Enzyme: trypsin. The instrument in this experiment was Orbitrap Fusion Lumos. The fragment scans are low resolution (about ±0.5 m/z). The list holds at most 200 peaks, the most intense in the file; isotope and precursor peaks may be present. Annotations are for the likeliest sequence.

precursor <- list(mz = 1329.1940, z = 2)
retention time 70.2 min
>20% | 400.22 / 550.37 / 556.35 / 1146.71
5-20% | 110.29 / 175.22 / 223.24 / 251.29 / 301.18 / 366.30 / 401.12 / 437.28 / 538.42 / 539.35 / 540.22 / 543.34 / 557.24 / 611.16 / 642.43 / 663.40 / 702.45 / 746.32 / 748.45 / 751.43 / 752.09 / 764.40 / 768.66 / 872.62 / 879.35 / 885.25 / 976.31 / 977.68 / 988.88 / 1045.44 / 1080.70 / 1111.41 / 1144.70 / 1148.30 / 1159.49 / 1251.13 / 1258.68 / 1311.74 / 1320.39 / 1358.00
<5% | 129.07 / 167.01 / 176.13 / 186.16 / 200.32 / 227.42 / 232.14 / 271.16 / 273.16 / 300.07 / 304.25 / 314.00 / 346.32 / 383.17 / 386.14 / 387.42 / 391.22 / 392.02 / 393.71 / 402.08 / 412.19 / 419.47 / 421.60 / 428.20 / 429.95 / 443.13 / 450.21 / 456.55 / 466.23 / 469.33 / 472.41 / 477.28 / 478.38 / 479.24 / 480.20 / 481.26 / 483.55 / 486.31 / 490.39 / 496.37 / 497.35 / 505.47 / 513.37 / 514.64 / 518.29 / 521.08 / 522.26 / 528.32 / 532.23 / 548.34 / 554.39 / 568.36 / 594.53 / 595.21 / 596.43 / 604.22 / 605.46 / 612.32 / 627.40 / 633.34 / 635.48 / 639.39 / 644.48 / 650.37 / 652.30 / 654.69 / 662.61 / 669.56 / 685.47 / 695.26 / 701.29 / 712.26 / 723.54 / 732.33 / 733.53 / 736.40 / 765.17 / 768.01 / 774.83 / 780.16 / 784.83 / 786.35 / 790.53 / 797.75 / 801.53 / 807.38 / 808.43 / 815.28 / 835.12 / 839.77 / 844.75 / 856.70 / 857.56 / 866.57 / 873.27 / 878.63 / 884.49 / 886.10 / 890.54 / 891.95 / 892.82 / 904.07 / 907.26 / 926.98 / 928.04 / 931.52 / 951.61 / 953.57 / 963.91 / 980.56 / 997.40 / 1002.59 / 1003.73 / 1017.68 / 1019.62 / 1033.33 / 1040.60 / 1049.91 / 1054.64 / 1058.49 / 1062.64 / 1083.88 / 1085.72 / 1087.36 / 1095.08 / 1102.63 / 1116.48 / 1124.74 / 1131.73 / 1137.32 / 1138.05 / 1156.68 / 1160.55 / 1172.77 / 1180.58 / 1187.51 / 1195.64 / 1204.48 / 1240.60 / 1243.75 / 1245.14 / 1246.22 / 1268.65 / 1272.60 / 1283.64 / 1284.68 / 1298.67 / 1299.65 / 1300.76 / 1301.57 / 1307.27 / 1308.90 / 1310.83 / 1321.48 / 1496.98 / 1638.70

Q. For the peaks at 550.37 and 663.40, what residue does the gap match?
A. The interval measures 113.03 and matches leucine or isoleucine (L/I), residue mass 113.08.

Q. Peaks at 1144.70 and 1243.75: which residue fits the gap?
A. The match is valine (V): gap 99.05, residue mass 99.07.

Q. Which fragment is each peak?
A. 175.22: y(1), 223.24: a(2), 232.14: y(2), 251.29: b(2), 366.30: b(3), 400.22: y(4), 401.12: y(4) M+1, 437.28: b(4), 539.35: y(5)-NH3, 540.22: y(5)-NH3 M+1, 550.37: b(5), 556.35: y(5), 557.24: y(5) M+1, 635.48: a(6), 663.40: b(6), 746.32: b(7)-H2O, 751.43: y(7)-NH3, 764.40: b(7), 890.54: b(9)-H2O, 1144.70: y(10), 1146.71: y(22) 2+, 1243.75: y(11), 1258.68: b(12), 1300.76: y(12), 1301.57: y(12) M+1, 1320.39: prec-H2O 2+

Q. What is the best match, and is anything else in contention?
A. HLDALLTSGHNVVGVFTQPDRPAGR 0.99

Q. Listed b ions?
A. b2, b3, b4, b5, b6, b7 and b12.

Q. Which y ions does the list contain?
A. y1, y2, y4, y5, y10, y11, y12 and y22.